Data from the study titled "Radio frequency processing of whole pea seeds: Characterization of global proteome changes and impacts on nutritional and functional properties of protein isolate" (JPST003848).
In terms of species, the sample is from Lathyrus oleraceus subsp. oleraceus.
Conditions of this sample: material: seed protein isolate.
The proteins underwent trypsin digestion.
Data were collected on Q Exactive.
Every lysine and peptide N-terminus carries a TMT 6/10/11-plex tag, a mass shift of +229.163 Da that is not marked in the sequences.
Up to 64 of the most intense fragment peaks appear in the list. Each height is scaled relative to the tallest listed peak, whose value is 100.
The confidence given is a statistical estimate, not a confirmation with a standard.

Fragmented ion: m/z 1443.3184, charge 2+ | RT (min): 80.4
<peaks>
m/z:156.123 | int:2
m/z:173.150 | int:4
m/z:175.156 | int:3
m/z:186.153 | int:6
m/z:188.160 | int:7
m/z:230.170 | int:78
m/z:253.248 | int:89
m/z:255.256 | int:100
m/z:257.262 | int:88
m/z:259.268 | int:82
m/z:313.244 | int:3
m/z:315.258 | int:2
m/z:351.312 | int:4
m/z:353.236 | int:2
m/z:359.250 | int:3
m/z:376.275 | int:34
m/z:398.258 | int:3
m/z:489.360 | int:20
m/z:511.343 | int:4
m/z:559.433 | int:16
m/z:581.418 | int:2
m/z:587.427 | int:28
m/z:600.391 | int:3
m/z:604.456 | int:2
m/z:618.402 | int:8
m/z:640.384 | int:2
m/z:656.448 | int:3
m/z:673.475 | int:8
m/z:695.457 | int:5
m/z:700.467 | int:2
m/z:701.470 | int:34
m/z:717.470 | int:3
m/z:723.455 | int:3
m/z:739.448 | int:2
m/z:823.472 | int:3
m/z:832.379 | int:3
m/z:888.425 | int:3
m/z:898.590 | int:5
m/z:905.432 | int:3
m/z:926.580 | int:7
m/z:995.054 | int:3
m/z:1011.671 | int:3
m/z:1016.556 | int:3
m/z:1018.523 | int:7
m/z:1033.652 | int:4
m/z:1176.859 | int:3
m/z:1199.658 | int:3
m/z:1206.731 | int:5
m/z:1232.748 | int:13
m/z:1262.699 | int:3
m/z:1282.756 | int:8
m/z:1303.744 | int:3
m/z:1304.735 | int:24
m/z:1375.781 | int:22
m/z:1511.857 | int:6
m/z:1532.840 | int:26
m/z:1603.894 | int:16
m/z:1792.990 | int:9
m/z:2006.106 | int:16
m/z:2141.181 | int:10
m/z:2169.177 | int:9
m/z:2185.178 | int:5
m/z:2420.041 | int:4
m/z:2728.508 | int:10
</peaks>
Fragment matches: y1 +K = 376.275, y2 +I = 489.360, y3 +E = 618.402, y4 +V = 717.470, y11 = 1603.894, y16 = 2185.178, b1 +K = 587.427, b2 +N = 701.470, b4 +PQ = 926.580, b7 +LQD = 1282.756, b9 +LD(na) = 1532.840, b10++ +I = 823.472, b11 +F = 1792.990, b13 +VN = 2006.106, b14 +Y = 2169.177, y1-NH3 = 359.250, y3-H2O = 600.391, b13-NH3++ = 995.054, a1 = 559.433, a2 = 673.475, a4 = 898.590, a14 = 2141.181, intact tag = 230.170
Suggested sequence: KNPQLQDLDIFVNYVEIK with a sodium ion in place of a proton (+21.982 Da) (unlocalised)
How sure: fairly high, 90%
Neutral mass: 2884.622 Da